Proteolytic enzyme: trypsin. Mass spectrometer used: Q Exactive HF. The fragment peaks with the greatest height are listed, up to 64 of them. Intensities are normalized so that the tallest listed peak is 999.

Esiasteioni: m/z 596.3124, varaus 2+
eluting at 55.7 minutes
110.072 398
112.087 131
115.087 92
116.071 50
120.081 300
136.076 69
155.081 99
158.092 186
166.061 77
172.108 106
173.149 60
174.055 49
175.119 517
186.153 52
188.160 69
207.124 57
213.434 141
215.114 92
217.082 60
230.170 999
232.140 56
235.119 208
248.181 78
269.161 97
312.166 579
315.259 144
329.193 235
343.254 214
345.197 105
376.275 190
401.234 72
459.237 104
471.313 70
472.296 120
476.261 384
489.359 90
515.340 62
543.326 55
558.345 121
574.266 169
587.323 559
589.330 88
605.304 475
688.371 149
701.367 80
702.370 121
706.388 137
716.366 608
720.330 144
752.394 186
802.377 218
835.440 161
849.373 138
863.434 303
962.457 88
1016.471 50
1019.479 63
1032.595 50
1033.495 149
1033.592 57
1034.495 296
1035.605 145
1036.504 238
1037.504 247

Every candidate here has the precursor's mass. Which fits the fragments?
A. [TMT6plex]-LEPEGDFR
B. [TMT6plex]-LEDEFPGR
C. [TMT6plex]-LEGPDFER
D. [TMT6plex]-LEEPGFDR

Answer: B
For the b and y ions, the match counts are 5 for A, 12 for B, 5 for C and 5 for D.

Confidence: 0.99
Labelled peaks: Imm-R-NH3 at 112.087 | Imm-F at 120.081 | int(PG) at 155.081 | y1-NH3 at 158.092 | y1 at 175.119 | y2-NH3 at 215.114 | cleaved tag at 230.170 | y2 at 232.140 | y3-NH3 at 312.166 | a1 at 315.259 | y3 at 329.193 | b1 at 343.254 | y4-NH3 at 459.237 | b2 at 472.296 | y4 at 476.261 | b3 at 587.323 | y5 at 605.304 | a4 at 688.371 | b4 at 716.366 | y6 at 720.330 | a5 at 835.440 | y7 at 849.373 | b5 at 863.434